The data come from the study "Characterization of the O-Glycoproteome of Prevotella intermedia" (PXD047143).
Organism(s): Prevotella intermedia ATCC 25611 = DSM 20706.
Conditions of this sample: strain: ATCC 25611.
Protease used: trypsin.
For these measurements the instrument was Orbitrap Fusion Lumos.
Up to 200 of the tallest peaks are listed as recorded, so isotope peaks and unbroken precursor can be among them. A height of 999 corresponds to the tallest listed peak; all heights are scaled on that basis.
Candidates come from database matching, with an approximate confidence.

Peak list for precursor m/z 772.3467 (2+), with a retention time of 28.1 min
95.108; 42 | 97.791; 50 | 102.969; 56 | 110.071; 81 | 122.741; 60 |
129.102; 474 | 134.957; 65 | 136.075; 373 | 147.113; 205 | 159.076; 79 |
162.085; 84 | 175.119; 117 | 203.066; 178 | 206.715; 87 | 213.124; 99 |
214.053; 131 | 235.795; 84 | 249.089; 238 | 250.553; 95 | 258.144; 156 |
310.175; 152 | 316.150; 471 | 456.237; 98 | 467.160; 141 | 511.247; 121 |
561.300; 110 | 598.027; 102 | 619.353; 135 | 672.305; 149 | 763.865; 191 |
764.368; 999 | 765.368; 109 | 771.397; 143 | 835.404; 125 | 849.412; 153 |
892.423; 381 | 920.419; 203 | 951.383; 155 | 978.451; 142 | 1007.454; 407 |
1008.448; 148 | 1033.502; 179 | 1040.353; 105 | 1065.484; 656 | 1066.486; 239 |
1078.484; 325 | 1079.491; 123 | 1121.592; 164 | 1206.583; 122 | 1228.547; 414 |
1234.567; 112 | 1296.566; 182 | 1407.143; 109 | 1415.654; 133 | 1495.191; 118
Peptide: SDLYSEDN[Deamidated]GKTWK - secure
Calculated mass: 1542.6838 Da; Bond coverage: 7 of 12; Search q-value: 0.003; Precursor neutral mass: 1542.679 Da
Ion assignments: y1-H2O 129.102, imm(Y) 136.075, y1 147.113, b2 203.066, b3 316.150, y5 619.353, y7 849.412, y8 978.451, y9 1065.484, y9 isotope 1066.486, y10 1228.547